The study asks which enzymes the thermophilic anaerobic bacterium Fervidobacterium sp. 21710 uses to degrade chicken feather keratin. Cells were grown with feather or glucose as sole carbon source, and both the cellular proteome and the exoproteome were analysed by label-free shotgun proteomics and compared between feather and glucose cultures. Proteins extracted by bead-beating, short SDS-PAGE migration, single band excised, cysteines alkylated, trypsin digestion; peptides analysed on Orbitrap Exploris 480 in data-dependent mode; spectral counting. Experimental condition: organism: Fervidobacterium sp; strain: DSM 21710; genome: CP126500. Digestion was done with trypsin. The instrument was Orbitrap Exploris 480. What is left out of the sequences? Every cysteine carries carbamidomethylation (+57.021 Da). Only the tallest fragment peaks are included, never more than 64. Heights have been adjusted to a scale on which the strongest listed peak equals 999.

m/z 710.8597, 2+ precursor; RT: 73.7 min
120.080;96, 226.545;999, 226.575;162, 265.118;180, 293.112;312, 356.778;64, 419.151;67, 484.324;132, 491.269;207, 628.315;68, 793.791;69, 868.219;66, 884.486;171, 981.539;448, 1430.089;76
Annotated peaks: y4+ 484.324, y8+ 884.486, y9+ +P 981.539, y9++ 491.269, b2+ +YE 293.112, a2+ 265.118, imm(F) 120.080
Candidates:
1. YEFPGDEVPVIR | 90%
Modified residues: none | Elemental formula: C66H97N15O20 | Bonds covered: 4 of 11 | Measured neutral mass: 1419.705 Da